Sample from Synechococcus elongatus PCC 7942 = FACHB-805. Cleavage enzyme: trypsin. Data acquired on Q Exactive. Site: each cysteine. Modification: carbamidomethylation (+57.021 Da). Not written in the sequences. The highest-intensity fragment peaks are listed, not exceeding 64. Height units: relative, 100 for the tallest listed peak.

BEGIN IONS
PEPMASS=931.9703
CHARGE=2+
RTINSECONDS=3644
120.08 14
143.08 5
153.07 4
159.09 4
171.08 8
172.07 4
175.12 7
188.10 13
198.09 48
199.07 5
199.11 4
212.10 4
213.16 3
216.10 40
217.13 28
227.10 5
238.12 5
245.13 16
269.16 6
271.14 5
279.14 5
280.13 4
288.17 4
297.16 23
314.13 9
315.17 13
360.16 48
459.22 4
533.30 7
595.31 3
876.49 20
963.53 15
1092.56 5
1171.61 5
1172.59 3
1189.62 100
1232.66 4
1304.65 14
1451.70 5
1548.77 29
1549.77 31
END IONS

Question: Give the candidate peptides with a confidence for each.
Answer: NTVPFDPESPFVTSGIR
Conf.: confident
Next best: n/a

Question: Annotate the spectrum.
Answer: 1189.62 (y11) | 360.16 (internal PFD) | 198.09 (b2-H2O) | 216.10 (b2) | 1549.77 (y14 M+1) | 1548.77 (y14) | 217.13 (internal PF-CO) | 297.16 (b3-H2O) | 876.49 (y8) | 245.13 (internal PF) | 963.53 (y9) | 120.08 (imm(F)) | 1304.65 (y12) | 188.10 (a2) | 315.17 (b3) | 314.13 (internal PES) | 175.12 (y1) | 533.30 (y5) | 199.07 (b2-NH3) | 1092.56 (y10) | 1171.61 (y11-H2O) | 227.10 (internal PE) | 199.11 (internal PE-CO) | 459.22 (internal VPFD) | 595.31 (y11++) | 1172.59 (y11-NH3)